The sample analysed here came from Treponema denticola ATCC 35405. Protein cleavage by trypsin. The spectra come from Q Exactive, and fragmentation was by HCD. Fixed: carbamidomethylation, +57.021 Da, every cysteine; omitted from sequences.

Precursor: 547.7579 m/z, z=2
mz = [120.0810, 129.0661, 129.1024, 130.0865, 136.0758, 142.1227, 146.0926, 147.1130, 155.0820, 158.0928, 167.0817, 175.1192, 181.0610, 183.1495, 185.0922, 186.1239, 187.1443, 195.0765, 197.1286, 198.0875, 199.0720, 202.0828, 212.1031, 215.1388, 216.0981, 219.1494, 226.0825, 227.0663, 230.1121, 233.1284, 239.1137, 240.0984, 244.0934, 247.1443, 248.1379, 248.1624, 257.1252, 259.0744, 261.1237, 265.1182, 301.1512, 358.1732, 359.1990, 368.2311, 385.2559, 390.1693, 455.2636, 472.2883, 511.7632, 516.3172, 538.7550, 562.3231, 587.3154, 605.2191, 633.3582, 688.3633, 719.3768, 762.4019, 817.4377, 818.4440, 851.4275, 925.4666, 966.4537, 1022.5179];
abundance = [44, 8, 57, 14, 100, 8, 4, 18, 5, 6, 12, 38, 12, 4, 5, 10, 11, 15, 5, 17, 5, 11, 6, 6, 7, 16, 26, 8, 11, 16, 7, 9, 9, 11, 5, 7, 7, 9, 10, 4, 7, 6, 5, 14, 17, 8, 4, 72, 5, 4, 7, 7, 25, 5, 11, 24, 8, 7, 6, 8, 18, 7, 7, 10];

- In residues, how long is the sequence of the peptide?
  9 residues long.

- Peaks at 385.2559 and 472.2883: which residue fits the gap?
  Delta = 87.0324; match: serine (S) (residue mass 87.0320).

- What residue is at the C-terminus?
  Arginine (R)

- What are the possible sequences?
  QDYTDSPLR [99%]

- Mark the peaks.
  175.12	y1
385.26	y3
472.29	y4
587.32	y5
688.36	y6
851.43	y7
966.45	y8
244.09	b2
158.09	y1-17
368.23	y3-17
455.26	y4-17
226.08	b2-18
227.07	b2-17
605.22	b5-18
216.10	a2
538.76	p-18^2
167.08	internal SP-18
185.09	internal SP
265.12	internal YT
136.08	Imm-Y
Further peaks fit a co-eluting peptide: ITQQFPYEAGKETK, charge 3, m/z 547.28; its peaks: y1 147.11, b2 215.14, y2 248.16, y5 562.32, y6 633.36, y7 762.40, y8 925.47, y9 1022.52